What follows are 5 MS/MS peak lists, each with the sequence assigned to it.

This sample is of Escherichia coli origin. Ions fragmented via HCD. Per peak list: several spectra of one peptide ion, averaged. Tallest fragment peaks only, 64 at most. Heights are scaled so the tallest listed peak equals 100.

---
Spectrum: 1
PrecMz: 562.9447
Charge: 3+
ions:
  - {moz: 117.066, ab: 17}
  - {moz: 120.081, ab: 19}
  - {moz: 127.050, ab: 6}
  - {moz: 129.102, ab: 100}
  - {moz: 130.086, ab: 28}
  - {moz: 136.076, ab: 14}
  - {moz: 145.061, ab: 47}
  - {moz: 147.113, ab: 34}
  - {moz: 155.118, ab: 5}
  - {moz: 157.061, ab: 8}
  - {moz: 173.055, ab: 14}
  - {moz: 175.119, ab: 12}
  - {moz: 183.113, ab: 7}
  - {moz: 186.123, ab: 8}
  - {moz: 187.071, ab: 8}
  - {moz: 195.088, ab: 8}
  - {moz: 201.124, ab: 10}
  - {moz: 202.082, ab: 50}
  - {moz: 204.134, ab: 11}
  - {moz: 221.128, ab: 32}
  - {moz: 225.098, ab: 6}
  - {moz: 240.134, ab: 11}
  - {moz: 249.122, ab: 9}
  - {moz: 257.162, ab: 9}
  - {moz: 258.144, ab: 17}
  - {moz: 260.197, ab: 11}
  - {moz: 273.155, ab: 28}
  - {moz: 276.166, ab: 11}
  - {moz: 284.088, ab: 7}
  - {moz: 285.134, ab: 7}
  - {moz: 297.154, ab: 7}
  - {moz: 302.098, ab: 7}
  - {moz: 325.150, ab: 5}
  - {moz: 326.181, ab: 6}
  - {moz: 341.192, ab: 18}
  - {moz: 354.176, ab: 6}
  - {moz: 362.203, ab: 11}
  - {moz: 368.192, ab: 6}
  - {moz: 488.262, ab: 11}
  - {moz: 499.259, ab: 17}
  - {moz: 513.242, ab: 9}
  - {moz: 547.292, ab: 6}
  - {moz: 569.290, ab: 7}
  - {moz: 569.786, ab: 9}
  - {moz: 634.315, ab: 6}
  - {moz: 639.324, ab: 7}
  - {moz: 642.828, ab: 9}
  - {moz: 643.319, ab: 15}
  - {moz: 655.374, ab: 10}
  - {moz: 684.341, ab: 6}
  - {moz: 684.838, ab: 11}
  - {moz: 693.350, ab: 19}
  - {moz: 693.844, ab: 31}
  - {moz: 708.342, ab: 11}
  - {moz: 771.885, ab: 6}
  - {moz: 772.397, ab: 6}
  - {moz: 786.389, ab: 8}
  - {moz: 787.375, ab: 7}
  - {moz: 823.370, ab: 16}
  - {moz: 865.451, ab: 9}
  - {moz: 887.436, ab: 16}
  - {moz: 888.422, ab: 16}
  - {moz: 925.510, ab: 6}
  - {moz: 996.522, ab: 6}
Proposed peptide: SGGVTFAARPQ[+0.9840]DHSQK, probability 0.95
Fragment matches: 147.113 is y1 +K; 362.203 is y3 +SQ; 499.259 is y4 +H; 569.786 is y10++; 643.319 is y11++ +F; 693.844 is y12++ +T; 771.885 is y14++ +GV; 145.061 is b2 +SG; 202.082 is b3 +G; 129.102 is y1-H2O; 130.086 is y1-NH3; 257.162 is y2-H2O; 258.144 is y2-NH3; 634.315 is y11-H2O++; 684.838 is y12-H2O++; 127.050 is b2-H2O; 117.066 is a2; 120.081 is imm. F; 772.397 is y14++ 13C

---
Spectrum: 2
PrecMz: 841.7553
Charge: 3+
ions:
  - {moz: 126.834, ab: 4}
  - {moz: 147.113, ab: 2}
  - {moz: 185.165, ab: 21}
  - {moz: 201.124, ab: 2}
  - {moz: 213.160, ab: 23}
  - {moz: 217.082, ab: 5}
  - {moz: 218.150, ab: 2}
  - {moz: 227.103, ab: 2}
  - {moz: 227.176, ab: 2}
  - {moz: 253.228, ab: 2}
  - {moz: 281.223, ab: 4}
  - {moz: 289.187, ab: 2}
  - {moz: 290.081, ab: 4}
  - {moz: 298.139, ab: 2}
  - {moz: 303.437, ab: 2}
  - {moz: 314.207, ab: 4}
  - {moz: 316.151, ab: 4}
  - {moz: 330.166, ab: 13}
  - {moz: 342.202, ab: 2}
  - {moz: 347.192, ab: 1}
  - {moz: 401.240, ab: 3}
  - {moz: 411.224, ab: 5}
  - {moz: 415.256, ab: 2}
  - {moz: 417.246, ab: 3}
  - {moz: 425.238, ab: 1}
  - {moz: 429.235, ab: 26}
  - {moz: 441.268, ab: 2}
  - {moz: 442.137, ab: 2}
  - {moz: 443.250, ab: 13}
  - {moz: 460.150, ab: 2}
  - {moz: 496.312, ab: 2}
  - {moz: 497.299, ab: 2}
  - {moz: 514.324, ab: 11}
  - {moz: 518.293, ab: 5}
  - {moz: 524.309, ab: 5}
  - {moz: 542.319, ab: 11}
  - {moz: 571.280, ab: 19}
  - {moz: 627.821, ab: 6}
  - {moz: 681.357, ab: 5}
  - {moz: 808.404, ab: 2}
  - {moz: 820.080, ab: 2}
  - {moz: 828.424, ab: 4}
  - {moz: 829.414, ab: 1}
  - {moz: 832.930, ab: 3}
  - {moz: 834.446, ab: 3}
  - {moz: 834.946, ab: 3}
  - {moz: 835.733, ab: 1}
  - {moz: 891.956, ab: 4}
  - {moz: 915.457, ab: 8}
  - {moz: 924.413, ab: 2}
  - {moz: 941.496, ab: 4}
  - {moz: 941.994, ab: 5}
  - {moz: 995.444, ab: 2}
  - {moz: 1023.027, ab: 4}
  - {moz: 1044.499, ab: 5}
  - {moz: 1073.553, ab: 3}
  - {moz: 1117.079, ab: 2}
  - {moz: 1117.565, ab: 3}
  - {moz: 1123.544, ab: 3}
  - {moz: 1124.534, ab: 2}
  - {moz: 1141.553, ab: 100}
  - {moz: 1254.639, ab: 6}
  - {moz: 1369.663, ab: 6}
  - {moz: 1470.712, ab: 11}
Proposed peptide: [+100.0160]-AQAWQRLVTDLPESFYTQAAK, probability 0.99
Fragment matches: 147.113 is y1 +K; 218.150 is y2 +A; 289.187 is y3 +A; 417.246 is y4 +Q; 518.293 is y5 +T; 681.357 is y6 +Y; 828.424 is y7 +F; 915.457 is y8 +S; 1044.499 is y9 +E; 1141.553 is y10 +P; 571.280 is y10++; 1254.639 is y11 +L; 627.821 is y11++; 1369.663 is y12 +D; 1470.712 is y13 +T; 201.124 is y2-NH3; 1123.544 is y10-H2O; 1124.534 is y10-NH3; 832.930 is y15-H2O++; 185.165 is int(LV-CO); 213.160 is int(LV); 217.082 is int(TD); 227.103 is int(PE); 298.139 is int(VTD-H2O); 314.207 is int(LVT); 316.151 is int(VTD); 330.166 is int(TDL); 429.235 is int(LVTD); 829.414 is y7 13C

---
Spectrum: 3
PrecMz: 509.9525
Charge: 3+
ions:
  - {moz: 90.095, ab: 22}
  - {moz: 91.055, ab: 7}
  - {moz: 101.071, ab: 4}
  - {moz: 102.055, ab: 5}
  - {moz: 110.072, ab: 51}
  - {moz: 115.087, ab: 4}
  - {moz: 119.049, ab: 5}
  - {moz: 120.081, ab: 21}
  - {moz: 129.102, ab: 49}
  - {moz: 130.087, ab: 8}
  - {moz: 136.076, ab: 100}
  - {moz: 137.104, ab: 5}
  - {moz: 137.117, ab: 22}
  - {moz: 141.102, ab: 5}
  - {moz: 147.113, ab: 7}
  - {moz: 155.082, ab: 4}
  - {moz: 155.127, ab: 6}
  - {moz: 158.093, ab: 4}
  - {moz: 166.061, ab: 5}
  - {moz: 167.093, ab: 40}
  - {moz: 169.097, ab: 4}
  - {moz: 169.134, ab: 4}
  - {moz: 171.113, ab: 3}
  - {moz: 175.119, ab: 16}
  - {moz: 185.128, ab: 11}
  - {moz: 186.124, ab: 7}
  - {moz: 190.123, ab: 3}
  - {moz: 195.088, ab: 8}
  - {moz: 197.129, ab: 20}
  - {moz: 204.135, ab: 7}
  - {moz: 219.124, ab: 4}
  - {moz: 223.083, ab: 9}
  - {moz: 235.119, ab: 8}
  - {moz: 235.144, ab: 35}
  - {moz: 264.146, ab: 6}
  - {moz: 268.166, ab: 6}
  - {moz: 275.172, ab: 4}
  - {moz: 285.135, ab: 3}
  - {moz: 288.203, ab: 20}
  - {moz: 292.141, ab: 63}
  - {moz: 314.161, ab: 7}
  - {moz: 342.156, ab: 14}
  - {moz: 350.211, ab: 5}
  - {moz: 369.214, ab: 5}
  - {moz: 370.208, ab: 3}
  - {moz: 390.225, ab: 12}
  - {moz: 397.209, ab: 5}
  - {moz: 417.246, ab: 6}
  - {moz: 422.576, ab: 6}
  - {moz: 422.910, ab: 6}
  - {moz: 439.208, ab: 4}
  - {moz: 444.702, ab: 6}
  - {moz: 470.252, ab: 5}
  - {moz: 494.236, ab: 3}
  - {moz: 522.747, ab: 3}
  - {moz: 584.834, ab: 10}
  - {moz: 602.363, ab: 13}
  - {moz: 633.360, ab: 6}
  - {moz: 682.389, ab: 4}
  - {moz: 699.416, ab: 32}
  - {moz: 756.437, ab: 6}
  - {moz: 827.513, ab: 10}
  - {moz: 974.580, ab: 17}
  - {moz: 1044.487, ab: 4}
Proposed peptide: YVPH[+57.0215]FKPGKELR, probability 0.98
Fragment matches: 175.119 is y1 +R; 288.203 is y2 +L; 417.246 is y3 +E; 602.363 is y5 +GK; 699.416 is y6 +P; 350.211 is y6++; 827.513 is y7 +K; 974.580 is y8 +F; 584.834 is y9++ +H[+57.0215]; 390.225 is y9+++; 633.360 is y10++ +P; 422.576 is y10+++; 158.093 is y1-NH3; 682.389 is y6-NH3; 235.144 is a2; 155.082 is int(PG); 169.134 is int(VP-CO); 186.124 is int(GK); 197.129 is int(VP); 264.146 is int(PH[+57.0215]-CO); 292.141 is int(PH[+57.0215]); 314.161 is int(H[+57.0215]F-CO); 342.156 is int(H[+57.0215]F); 439.208 is int(PH[+57.0215]F); 470.252 is int(H[+57.0215]FK); 102.055 is imm. E; 110.072 is imm. H; 120.081 is imm. F; 136.076 is imm. Y; 422.910 is y10+++ 13C

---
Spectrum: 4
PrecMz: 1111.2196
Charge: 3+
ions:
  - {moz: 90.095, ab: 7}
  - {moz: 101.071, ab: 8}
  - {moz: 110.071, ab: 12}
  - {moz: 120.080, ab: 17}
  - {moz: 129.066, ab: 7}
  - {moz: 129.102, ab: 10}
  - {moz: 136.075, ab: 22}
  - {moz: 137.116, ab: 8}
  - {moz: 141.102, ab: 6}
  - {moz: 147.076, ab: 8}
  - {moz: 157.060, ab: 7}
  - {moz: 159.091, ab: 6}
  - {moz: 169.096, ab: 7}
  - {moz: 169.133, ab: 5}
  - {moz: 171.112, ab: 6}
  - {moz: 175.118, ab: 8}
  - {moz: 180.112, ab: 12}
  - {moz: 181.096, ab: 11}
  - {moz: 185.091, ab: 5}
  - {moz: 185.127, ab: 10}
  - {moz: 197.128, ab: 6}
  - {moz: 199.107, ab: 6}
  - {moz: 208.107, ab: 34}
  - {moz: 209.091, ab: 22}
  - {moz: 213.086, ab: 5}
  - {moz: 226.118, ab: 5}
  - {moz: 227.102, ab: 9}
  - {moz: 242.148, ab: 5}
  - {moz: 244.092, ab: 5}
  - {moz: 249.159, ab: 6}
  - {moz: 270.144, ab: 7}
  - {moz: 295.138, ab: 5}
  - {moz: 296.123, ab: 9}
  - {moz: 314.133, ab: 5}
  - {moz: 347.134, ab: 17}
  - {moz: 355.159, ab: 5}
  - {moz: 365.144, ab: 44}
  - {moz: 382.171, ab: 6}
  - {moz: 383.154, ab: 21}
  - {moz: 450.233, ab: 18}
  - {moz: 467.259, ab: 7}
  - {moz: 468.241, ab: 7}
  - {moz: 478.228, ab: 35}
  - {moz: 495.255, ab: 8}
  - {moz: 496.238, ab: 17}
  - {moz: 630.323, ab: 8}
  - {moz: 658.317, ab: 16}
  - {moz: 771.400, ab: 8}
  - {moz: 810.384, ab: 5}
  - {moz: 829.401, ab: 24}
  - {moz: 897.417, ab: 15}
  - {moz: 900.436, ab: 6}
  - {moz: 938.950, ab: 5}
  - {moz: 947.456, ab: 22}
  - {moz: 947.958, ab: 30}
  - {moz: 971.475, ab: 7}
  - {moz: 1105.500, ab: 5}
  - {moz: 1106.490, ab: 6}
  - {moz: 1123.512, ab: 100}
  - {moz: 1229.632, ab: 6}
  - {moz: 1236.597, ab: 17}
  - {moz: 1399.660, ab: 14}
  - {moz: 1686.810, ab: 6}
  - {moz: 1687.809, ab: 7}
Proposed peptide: NPVM[+15.9949]VGAIPFDPR[+10.0083]QPSSLYIPESWQSFSR, probability 0.85 or another sequence or form, probability 0.15
Fragment matches: 175.118 is y1 +R; 810.384 is y6; 897.417 is y7 +S; 1123.512 is y9 +PE; 1236.597 is y10 +I; 1399.660 is y11 +Y; 1686.810 is y14 +SSL; 1105.500 is y9-H2O; 1106.490 is y9-NH3; 947.456 is y16-H2O++; 129.066 is int(GA); 169.133 is int(PV-CO); 185.091 is int(PS); 185.127 is int(AI); 197.128 is int(PV); 199.107 is int(PE-CO); 209.091 is int(PE-H2O); 213.086 is int(DP); 226.118 is int(QP); 227.102 is int(PE); 242.148 is int(GAI); 296.123 is int(PES-H2O); 314.133 is int(PES); 101.071 is imm. Q; 120.080 is imm. F; 136.075 is imm. Y; 159.091 is imm. W; 947.958 is y16-H2O++ 13C; 1687.809 is y14 13C

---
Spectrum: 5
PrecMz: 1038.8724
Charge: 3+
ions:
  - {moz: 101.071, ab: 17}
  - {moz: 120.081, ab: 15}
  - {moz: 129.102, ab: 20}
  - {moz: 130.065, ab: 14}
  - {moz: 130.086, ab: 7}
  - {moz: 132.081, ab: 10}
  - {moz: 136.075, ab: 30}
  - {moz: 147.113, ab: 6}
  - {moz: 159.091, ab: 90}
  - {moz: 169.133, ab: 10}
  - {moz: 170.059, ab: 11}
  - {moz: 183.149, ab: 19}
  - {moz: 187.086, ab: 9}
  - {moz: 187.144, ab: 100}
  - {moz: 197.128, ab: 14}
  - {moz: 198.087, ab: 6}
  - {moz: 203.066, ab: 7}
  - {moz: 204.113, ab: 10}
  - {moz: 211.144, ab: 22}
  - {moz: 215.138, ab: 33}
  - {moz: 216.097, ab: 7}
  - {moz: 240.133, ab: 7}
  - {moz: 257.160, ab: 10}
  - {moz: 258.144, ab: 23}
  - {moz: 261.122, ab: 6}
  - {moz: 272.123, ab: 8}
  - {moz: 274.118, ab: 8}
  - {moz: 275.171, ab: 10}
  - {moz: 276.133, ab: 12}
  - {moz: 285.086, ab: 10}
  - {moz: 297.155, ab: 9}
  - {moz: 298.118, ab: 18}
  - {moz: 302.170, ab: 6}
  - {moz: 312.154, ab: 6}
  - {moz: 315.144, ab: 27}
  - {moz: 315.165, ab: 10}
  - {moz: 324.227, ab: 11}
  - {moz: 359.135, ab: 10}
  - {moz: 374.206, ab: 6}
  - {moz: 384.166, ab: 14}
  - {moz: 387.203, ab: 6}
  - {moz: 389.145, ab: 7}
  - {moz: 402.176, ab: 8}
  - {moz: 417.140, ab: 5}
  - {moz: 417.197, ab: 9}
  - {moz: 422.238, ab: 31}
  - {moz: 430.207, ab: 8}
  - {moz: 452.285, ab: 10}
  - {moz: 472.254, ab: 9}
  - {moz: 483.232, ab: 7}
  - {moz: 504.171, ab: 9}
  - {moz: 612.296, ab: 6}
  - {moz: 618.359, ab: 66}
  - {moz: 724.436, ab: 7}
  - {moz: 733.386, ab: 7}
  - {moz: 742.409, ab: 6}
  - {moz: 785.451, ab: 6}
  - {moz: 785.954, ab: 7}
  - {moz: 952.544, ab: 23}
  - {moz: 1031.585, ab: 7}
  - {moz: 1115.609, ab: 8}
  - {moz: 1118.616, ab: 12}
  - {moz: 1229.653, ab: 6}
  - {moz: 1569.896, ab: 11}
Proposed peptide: TLSDWDGVWQSVYPLLQSGK[+8.0142]LDPVFQK, probability 0.90
Fragment matches: 147.113 is y1 +K; 275.171 is y2 +Q; 422.238 is y3 +F; 618.359 is y5 +PV; 733.386 is y6 +D; 215.138 is b2 +TL; 302.170 is b3 +S; 417.197 is b4 +D; 129.102 is y1-H2O; 130.086 is y1-NH3; 257.160 is y2-H2O; 258.144 is y2-NH3; 197.128 is b2-H2O; 187.144 is a2; 183.149 is int(PL-CO); 198.087 is int(QS-H2O); 203.066 is int(SD); 211.144 is int(PL); 216.097 is int(QS); 261.122 is int(YP); 272.123 is int(DGV); 276.133 is int(FQ); 297.155 is int(QSV-H2O); 312.154 is int(DPV); 315.144 is int(WQ); 315.165 is int(QSV); 324.227 is int(PLL); 359.135 is int(WDG); 374.206 is int(YPL); 384.166 is int(WQS-H2O); 389.145 is int(SDW); 402.176 is int(WQS); 417.140 is int(DWD); 452.285 is int(PLLQ); 472.254 is int(PVFQ); 504.171 is int(SDWD); 101.071 is imm. Q; 120.081 is imm. F; 136.075 is imm. Y; 159.091 is imm. W